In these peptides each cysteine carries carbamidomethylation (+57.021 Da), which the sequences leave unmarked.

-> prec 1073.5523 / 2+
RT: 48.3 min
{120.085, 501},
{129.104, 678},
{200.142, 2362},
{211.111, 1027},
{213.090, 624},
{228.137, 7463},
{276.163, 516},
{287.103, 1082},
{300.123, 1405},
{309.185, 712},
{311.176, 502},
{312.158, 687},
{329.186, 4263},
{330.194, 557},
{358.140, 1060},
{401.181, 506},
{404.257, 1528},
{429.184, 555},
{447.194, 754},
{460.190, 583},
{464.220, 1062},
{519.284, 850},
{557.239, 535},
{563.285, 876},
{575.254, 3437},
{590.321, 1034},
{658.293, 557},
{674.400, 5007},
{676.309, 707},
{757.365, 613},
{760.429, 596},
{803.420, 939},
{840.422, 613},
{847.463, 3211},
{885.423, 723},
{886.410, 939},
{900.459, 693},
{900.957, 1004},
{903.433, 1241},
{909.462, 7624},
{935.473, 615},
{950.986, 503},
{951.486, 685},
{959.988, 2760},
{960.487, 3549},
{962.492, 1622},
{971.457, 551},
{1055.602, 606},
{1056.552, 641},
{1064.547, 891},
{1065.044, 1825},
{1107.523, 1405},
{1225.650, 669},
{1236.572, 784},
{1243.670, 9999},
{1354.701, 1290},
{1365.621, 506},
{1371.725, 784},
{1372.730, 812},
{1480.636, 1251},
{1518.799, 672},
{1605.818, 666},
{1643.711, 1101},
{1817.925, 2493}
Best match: NLTPDSFQPALDSGLADKEK
Certainty: 99%
Mods: none; Elemental formula: C93H148N24O34; Backbone bonds with an ion: 12 of 19; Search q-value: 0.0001; Measured neutral mass: 2145.090 Da; Order taken from the database: N1-L2, P4-D5, P9-L11, G14-L15, K18-K20
Matched peaks: 404.257 is y3 +KEK, 519.284 is y4 +D, 590.321 is y5 +A, 760.429 is y7 +GL, 847.463 is y8 +S, 962.492 is y9 +D, 1243.670 is y12 +PAL, 1371.725 is y13 +Q, 1518.799 is y14 +F, 803.420 is y15(2+) +S, 1817.925 is y17 +PD, 909.462 is y17(2+), 959.988 is y18(2+) +T, 228.137 is b2 +NL, 329.186 is b3 +T, 903.433 is b8, 129.104 is y1-18, 1225.650 is y12-18, 1354.701 is y13-17, 900.459 is y17-18(2+), 950.986 is y18-18(2+), 211.111 is b2-17, 311.176 is b3-18, 312.158 is b3-17, 757.365 is b7-18, 885.423 is b8-18, 886.410 is b8-17, 200.142 is a2, 1064.547 is parent-18(2+), 1065.044 is parent-17(2+), 213.090 is int PD, 300.123 is int PDS, 447.194 is int PDSF, 575.254 is int PDSFQ, 120.085 is imm(F), 900.957 is y17-18(2+) M+1, 951.486 is y18-18(2+) M+1, 960.487 is y18(2+) M+1, 1372.730 is y13 M+1
Likely co-fragmented peptide: DGNAFYDEEGDMQLSETAR/2 at m/z 1074.46, with 287.103 is b3, 358.140 is b4, 563.285 is y5, 935.473 is y8, 1107.523 is y10, 1236.572 is y11, 1365.621 is y12, 1480.636 is y13, 1643.711 is y14

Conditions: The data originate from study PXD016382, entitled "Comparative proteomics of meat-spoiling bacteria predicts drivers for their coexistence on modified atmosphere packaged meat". Enzyme used for proteolysis: trypsin. Mass spectrometer: Q Exactive HF-X. Fragmentation method: HCD.